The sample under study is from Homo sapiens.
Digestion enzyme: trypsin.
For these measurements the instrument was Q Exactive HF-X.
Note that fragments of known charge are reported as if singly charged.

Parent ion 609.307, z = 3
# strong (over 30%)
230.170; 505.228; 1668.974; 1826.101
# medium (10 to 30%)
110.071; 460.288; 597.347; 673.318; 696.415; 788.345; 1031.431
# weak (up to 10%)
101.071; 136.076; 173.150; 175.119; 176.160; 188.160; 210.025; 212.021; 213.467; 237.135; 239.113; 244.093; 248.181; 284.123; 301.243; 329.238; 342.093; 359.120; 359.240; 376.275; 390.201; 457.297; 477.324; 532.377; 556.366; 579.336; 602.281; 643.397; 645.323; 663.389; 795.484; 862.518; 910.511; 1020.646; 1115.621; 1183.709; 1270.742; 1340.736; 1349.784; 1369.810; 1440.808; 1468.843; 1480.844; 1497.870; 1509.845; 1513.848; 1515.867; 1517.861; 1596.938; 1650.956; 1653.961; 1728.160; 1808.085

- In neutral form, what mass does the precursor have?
  (m/z − 1.00728) × 3 = 1824.899 Da.

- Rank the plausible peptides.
  #1 (tmt)-C(cam)DPADQDVVHTALR (99%)

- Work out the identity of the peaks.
  101.071	Imm-Q
110.071	Imm-H
175.119	y1
230.170	cleaved tag
284.123	int(DPA)
359.120	int(DQD)
359.240	y3
390.201	b1
460.288	y4
505.228	b2
579.336	y5-H2O
597.347	y5
602.281	b3
645.323	a4
673.318	b4
696.415	y6
788.345	b5
795.484	y7
910.511	y8
1031.431	b7

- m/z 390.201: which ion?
  The ion observed at m/z 390.201 is b1. It represents the first residue (C), charge 1+.